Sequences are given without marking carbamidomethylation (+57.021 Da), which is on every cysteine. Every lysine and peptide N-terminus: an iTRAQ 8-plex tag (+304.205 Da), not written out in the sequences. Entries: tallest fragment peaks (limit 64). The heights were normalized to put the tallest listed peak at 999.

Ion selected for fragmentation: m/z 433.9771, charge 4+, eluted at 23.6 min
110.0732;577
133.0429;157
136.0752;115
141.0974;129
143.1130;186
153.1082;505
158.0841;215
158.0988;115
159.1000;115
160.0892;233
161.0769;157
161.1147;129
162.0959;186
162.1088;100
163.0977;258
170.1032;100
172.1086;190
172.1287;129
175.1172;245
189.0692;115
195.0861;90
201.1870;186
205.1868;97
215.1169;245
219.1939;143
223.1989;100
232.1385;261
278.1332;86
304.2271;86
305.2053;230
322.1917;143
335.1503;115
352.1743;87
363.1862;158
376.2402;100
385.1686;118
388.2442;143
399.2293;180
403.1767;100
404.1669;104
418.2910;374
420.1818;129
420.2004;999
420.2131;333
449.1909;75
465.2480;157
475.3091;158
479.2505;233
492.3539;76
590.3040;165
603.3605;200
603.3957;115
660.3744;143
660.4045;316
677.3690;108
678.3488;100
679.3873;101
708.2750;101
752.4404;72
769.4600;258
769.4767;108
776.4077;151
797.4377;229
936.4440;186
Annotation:
110.0732  immonium H
133.0429  immonium C(cam)
175.1172  y1
215.1169  y2-NH3
232.1385  y2
363.1862  y3
399.2293  b5^2
403.1767  y4-NH3
418.2910  b1
420.2004  y4
475.3091  b2
479.2505  b6^2
590.3040  y6
660.4045  b4
769.4600  a5
776.4077  y8
797.4377  b5
936.4440  y9
Ranking:
1. IGQGHCVSGIGMGR [99%]
Mods: only the fixed ones
Intensity explained: 43%
Bond coverage: 10 of 13
Protein match: Fibrillin 1 (FBN1, A0ABI7XLN5)
Position in protein: 2681-2694

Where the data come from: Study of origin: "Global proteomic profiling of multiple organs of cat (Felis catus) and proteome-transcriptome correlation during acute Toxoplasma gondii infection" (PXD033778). The origin of the sample is Felis catus. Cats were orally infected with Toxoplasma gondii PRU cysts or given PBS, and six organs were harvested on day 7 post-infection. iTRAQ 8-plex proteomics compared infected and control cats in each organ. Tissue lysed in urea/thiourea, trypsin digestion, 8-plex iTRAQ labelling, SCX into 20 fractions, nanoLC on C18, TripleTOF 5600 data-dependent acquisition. Sample details: time: 7 days post-infection. Proteins were subjected to digestion with trypsin. The measurements were made on TripleTOF 5600.